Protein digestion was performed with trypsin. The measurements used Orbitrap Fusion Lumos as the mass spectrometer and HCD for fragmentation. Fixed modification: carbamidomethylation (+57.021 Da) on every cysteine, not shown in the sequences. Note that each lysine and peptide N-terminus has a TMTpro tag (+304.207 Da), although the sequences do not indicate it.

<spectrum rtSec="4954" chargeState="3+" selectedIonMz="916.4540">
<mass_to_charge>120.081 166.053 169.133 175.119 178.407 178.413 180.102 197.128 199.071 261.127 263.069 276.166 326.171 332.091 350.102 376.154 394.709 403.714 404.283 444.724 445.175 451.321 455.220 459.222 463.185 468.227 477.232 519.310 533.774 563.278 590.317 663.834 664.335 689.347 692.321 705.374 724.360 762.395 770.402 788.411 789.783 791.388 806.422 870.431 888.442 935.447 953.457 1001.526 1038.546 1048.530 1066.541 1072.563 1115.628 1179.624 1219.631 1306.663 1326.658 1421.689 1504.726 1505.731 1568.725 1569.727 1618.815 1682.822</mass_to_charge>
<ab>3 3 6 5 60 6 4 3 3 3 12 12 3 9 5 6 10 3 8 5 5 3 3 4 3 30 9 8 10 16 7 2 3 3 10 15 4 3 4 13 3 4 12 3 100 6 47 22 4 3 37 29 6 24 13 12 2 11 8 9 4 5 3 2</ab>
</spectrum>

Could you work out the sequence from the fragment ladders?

The 3+ precursor at m/z 916.4540 corresponds to a neutral mass of 2746.340 Da.

y series, C-terminal end first, starting from the mass of water plus a proton (19.018):
y1 175.119: +156.101 = R
y2 276.166: +101.047 = T
y ion 563.278: +287.112 = maybe T + W; order not shown
y ion 692.321: +129.043 = E
y ion 791.388: +99.067 = V
y ion 888.442: +97.054 = P
y ion 1001.526: +113.084 = L/I
y ion 1072.563: +71.037 = A
y ion 1219.631: +147.068 = F
y ion 1306.663: +87.032 = S
y ion 1421.689: +115.026 = D
y ion 1568.725: +147.036 = M(+15.99)
The gap from the last y ion to the whole peptide (MH+) is 1178.62, which corresponds to a gap, not read here

The b ions, taken from the N-terminus, build up from a proton (1.007):
b1 404.283: +403.276 = V with the terminal +304.21
b2 519.310: +115.027 = D
b ion 705.374: +186.064 = maybe W, or A + D, or E + G; order not shown
b ion 806.422: +101.048 = T
b ion 953.457: +147.035 = M(+15.99)
b ion 1066.541: +113.084 = L/I
b ion 1179.624: +113.083 = L/I
b ion 1326.658: +147.034 = M(+15.99)

Putting the steps together: VD<gap 186.064>TM[Oxidation]LLM[Oxidation]DSFALPVE<gap 287.112>TR. This is not a full sequence. Each L may be isoleucine.

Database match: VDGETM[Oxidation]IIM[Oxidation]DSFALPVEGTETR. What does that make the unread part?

The gap of 186.064 is GE, calculated 186.064.
The gap of 287.112 is GTE, calculated 287.112.
Peptide mass: 2746.337 Da (calculated).

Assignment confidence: almost certain, 99%
Peaks accounted for: imm. F (120.08) | int(PV-CO) (169.13) | y1 (175.12) | int(PV) (197.13) | int(M[Oxidation]I) (261.13) | int(M[Oxidation]D) (263.07) | y2 (276.17) | int(PVE) (326.17) | int(M[Oxidation]DS-H2O) (332.09) | int(M[Oxidation]DS) (350.10) | int(IM[Oxidation]D) (376.15) | b1 (404.28) | y8++ (444.72) | int(IM[Oxidation]DS) (463.19) | b2 (519.31) | y5 (563.28) | y6 (692.32) | b4 (705.37) | b5-H2O (788.41) | y7 (791.39) | b5 (806.42) | y8-H2O (870.43) | y8 (888.44) | b6-H2O (935.45) | b6 (953.46) | y9 (1001.53) | a7 (1038.55) | b7-H2O (1048.53) | b7 (1066.54) | y10 (1072.56) | b8-CH4SO (1115.63) | b8 (1179.62) | y11 (1219.63) | y12 (1306.66) | b9 (1326.66) | y13 (1421.69) | y14-CH4SO (1504.73) | y14-CH4SO M+1 (1505.73) | y14 (1568.73) | y14 M+1 (1569.73) | b13-CH4SO (1682.82)